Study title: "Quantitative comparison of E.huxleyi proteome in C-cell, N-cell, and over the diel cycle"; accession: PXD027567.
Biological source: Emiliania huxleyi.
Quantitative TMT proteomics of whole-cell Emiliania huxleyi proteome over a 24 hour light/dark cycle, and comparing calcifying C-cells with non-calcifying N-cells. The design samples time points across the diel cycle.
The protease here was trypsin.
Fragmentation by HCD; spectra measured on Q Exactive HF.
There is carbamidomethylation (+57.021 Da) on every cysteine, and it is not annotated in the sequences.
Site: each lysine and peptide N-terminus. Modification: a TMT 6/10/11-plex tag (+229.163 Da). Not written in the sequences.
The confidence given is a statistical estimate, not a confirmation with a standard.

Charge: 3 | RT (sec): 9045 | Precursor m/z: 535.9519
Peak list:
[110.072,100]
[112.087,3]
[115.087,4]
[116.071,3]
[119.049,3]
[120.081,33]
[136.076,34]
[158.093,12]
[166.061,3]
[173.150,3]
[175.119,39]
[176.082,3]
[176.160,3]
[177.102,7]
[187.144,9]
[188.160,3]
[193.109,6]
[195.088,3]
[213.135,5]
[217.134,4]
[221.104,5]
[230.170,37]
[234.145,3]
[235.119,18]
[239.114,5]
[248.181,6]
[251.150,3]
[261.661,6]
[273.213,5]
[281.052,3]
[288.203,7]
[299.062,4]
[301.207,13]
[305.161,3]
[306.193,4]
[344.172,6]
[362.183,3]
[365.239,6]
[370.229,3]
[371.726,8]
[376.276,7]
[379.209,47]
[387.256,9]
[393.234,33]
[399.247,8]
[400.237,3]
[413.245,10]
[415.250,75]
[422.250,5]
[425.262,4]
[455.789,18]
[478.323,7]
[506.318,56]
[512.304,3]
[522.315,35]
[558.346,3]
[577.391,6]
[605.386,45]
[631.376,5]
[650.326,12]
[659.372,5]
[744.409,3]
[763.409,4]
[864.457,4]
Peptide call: ANPFYFDPHLR - 99%
Modified residues: only the fixed ones
Calculated mass: 1604.8303 Da
Bond coverage: 8 of 10
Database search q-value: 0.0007
Residues whose order the peaks leave open: Y5-D7
Assigned peaks: 110.072: immonium H | 112.087: immonium R-NH3 | 120.081: immonium F | 136.076: immonium Y | 158.093: y1-NH3 | 175.119: y1 | 213.135: y3^2 | 230.170: whole tag | 235.119: PH internal | 251.150: HL internal | 261.661: y4^2 | 273.213: a1 | 288.203: y2 | 301.207: b1 | 387.256: a2 | 415.250: b2 | 425.262: y3 | 512.304: b3 | 522.315: y4 | 631.376: a4 | 659.372: b4
Likely interfering peptide: YLVHTLGVDGFR (3+), giving 379.209: y3 | 506.318: b2 | 605.386: b3 | 650.326: y6 | 763.409: y7 | 864.457: y8